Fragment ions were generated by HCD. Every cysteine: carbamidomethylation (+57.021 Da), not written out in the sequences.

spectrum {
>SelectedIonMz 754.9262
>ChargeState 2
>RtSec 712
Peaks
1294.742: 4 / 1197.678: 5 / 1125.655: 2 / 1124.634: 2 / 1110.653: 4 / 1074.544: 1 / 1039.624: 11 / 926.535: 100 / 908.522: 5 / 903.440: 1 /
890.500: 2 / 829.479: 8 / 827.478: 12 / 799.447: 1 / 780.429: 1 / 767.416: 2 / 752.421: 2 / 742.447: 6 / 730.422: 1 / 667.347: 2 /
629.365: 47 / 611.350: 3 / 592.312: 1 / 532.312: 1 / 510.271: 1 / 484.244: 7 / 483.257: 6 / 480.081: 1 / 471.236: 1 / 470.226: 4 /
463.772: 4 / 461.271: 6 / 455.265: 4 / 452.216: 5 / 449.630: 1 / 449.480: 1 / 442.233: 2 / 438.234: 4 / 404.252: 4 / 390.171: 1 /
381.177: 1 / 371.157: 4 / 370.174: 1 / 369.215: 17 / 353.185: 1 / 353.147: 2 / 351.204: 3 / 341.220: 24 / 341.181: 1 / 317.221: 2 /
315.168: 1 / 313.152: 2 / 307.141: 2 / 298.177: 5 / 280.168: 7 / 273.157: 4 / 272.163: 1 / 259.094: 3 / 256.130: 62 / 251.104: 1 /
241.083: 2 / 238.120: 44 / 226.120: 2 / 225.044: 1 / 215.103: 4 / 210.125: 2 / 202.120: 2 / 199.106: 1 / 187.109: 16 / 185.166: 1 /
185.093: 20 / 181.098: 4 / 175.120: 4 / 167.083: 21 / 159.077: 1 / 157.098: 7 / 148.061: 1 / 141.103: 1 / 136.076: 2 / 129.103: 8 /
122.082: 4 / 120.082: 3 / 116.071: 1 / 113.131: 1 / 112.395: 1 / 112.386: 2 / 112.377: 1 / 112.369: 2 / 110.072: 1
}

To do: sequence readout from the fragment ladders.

Taking the precursor at m/z 754.9262 with its charge of 2+, we get a neutral mass of 1507.838 Da.

y-ion ladder, read starting at the C-terminus, from H2O plus a proton (19.018):
y 317.221: +298.203 = an unread stretch
y 404.252: +87.031 = S
y 461.271: +57.019 = G
y 532.312: +71.041 = A
y 629.365: +97.053 = P
y 742.447: +113.082 = L/I
y 829.479: +87.032 = S
y 926.535: +97.056 = P
y 1039.624: +113.089 = L/I
y 1110.653: +71.029 = A
y 1197.678: +87.025 = S
y 1294.742: +97.064 = P
Difference between MH+ and the last y ion: 214.10 = perhaps D + V (order unknown)

Reading from the N-terminal end, the b series starts at a proton (1.007):
b2 215.103: +214.096 = perhaps D + V (order unknown)
b 470.226: +255.123 = an unread stretch

Result: (214.096 Da)PSALPSLPAGS(298.203 Da), incomplete where a mass is shown. Leu and Ile weigh the same, so both are written L.

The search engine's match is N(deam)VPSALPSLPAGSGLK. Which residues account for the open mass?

The gap of 214.096 is N(deam)V, calculated 214.095.
The gap of 298.203 is GLK, calculated 298.200.
Total: 1507.825 Da calculated, 1507.838 Da from the precursor.

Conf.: 99%
Fragment assignments: {"129.10": "y1-H2O", "157.10": "PS-CO internal", "159.08": "SA internal", "167.08": "PS-H2O internal", "185.09": "PS internal", "187.11": "a2", "215.10": "b2", "226.12": "PAG internal", "238.12": "PSA-H2O internal", "256.13": "PSA internal", "272.16": "SAL internal", "280.17": "LPS-H2O internal", "298.18": "LPS internal", "313.15": "PAGS internal", "315.17": "GSGL internal", "317.22": "y3", "369.22": "PSAL internal", "370.17": "PAGSG internal", "381.18": "b4-H2O", "404.25": "y4", "442.23": "a5", "452.22": "b5-H2O", "461.27": "y5", "463.77": "y10++", "470.23": "b5", "483.26": "PAGSGL internal", "532.31": "y6", "611.35": "y7-H2O", "629.37": "y7", "742.45": "y8", "829.48": "y9", "908.52": "y10-H2O", "926.54": "y10", "1039.62": "y11", "1110.65": "y12", "1197.68": "y13", "1294.74": "y14"}